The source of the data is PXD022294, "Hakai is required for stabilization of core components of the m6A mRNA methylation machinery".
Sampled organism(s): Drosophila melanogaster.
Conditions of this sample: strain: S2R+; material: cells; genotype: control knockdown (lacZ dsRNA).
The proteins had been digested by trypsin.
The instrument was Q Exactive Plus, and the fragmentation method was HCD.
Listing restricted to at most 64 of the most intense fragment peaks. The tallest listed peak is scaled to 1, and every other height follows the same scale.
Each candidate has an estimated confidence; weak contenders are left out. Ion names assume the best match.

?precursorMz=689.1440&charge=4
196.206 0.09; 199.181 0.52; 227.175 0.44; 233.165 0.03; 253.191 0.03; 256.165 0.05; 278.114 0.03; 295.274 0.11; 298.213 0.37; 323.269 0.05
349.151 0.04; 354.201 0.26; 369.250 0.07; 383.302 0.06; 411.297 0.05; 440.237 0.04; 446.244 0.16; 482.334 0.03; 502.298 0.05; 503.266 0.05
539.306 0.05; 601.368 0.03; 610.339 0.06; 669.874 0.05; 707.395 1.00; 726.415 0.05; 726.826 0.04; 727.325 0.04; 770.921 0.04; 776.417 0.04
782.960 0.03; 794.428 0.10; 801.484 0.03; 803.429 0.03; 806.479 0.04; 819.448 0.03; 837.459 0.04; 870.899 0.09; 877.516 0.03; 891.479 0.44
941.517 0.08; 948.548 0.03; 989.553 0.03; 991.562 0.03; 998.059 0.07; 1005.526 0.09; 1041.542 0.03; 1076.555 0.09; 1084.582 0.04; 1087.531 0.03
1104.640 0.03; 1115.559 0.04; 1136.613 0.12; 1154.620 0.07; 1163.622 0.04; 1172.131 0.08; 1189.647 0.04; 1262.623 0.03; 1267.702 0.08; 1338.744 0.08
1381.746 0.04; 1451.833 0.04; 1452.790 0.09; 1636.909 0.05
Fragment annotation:
ion	m/z
y3 +QHR	440.24
y4 +V	539.31
y5 +A	610.34
y6 +P	707.40
y6 2+	354.20
y7 +S	794.43
y8 +P	891.48
y8 2+	446.24
y9 +N	1005.53
y9 2+	503.27
y10 +A	1076.56
y11 +I	1189.65
y14 2+ +HTL	770.92
y17 2+ +DIL	941.52
y18 2+ +L	998.06
y20 2+ +SW(+3.99)	1136.61
y21 2+ +A	1172.13
y22 3+ +I	819.45
b2 +IL	227.18
b3 +A	298.21
b4 +I	411.30
b5 +A	482.33
b13	1451.83
b13 2+	726.42
b14 2+ +L	782.96
y7-H2O	776.42
y18-NH3 2+	989.55
y19-NH3 2+	1084.58
y21-NH3 2+	1163.62
a2	199.18
a4	383.30
AIA internal	256.17
SW(+3.99) internal	278.11
ASW(+3.99) internal	349.15
LAIA internal	369.25
Best match: ILAIASW(+3.99)LDILHTLIANPSPAVQHR
Match probability: 85%
Alternative assignments: other, probability 15%
Elemental formula: C126H205N35O34; Calculated monoisotopic mass: 2752.5388 Da; Error: +2.9 ppm; Bonds covered: 17 of 24; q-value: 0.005; From protein: SD10334p (unc-45, Q960B1); Position in protein: 840-864